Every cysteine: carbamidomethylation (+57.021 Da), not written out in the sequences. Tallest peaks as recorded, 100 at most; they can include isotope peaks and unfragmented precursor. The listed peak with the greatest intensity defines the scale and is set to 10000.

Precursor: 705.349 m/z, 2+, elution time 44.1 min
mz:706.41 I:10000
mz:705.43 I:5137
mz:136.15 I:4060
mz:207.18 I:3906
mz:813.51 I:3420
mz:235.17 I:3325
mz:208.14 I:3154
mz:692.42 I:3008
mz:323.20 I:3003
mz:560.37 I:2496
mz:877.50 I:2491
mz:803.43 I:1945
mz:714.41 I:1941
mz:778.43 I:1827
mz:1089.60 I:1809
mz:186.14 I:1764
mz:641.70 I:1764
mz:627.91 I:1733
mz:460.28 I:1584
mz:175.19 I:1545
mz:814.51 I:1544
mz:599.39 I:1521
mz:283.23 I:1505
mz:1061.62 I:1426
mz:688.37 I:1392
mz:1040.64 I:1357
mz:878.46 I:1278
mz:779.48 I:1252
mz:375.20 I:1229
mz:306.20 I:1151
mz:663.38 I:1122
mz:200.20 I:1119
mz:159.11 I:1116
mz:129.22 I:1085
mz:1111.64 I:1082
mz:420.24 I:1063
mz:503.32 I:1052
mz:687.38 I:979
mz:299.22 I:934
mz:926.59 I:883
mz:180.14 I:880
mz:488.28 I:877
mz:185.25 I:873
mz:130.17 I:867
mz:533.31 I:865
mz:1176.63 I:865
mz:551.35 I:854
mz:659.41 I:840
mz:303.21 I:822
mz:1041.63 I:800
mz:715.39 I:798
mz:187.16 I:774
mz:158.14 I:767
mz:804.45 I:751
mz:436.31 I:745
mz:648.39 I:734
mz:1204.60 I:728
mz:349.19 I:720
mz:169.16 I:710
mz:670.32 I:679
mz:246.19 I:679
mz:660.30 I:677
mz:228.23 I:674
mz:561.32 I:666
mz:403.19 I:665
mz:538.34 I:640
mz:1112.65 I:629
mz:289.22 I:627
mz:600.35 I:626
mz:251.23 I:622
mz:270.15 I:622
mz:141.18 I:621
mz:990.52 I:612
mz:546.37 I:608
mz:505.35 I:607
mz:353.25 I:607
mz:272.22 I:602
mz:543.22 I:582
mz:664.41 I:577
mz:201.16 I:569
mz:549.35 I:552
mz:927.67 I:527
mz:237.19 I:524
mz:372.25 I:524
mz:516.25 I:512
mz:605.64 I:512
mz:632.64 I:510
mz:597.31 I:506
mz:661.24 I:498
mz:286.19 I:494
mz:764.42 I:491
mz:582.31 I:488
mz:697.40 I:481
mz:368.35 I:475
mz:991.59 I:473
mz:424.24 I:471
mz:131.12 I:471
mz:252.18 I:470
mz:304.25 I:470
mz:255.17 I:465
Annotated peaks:
  175.19 y1
  289.22 y2
  436.31 y3
  549.35 y4
  663.38 y5
  778.43 y6
  877.50 y7
  990.52 y8
  235.17 b2
  306.20 b3
  420.24 b4
  533.31 b5
  158.14 y1-NH3
  272.22 y2-NH3
  403.19 b4-NH3
  516.25 b5-NH3
  207.18 a2
  505.35 a5
  136.15 imm(Y)
  664.41 y5 isotope
  878.46 y7 isotope
  991.59 y8 isotope
Peptide: AYANIVDNIM[+15.9949]NR
Posterior probability: 0.99
Molecular formula: C59H96N18O20S; Calculated mass: 1408.6769 Da; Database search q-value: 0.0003; Species: Trypanosoma brucei; Measured neutral mass: 1408.683 Da; Order not fixed by the main ion series: A1-Y2

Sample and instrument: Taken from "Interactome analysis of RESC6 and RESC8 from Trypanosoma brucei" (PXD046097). The material is from Trypanosoma brucei. Recorded for this sample: strain: procyclic form 29-13; material: mitochondrial extract; extract: streptavidin pulldown of biotinylated proteins; genotype: RESC6-TurboID, RESC14 RNAi. Digestion protease: trypsin. Setup: Orbitrap Fusion Lumos, HCD. Expect fragment mass errors of up to 0.5 m/z.